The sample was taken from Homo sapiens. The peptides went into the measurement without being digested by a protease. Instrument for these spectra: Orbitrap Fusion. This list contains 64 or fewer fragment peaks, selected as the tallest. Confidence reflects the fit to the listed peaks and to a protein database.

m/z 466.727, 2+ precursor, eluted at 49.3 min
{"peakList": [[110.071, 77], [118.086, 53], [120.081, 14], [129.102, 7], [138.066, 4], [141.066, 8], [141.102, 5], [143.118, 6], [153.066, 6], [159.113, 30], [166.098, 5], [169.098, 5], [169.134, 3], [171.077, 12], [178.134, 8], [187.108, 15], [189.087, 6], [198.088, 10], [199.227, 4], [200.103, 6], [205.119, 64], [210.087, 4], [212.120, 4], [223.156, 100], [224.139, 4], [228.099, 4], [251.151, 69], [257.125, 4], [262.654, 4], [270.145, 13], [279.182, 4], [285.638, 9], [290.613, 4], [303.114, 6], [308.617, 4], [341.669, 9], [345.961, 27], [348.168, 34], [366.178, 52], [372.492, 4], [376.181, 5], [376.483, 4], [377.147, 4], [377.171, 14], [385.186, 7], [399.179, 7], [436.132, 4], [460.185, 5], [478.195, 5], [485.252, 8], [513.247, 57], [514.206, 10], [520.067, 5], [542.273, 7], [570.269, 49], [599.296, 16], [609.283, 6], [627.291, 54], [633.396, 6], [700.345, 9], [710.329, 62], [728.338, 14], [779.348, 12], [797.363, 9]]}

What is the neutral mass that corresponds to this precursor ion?
Mass (neutral) 931.439 Da, computed as (m/z − 1.00728) × 2.

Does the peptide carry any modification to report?
No, nothing to report.

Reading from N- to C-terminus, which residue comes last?
Valine, symbol V.

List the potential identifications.
- HIDFGGTSV (confident)

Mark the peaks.
| m/z | ion |
|---|---|
| 118.086 | y1 |
| 205.119 | y2 |
| 251.151 | b2 |
| 366.178 | b3 |
| 513.247 | b4 |
| 257.125 | b4^2 |
| 570.269 | b5 |
| 285.638 | b5^2 |
| 627.291 | b6 |
| 728.338 | b7 |
| 187.108 | y2-H2O |
| 348.168 | b3-H2O |
| 609.283 | b6-H2O |
| 710.329 | b7-H2O |
| 797.363 | b8-H2O |
| 399.179 | b8-H2O^2 |
| 223.156 | a2 |
| 485.252 | a4 |
| 542.273 | a5 |
| 599.296 | a6 |
| 700.345 | a7 |
| 171.077 | TS-H2O internal |
| 189.087 | TS internal |
| 377.147 | DFGG internal |
| 110.071 | imm. H |
| 120.081 | imm. F |

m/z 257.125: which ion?
The peak at m/z 257.125 is the ion b4^2, which here means the first 4 residues (HIDF), charge 2+.

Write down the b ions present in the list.
b2, b3, b4, b5, b6 and b7.

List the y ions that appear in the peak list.
y1 and y2.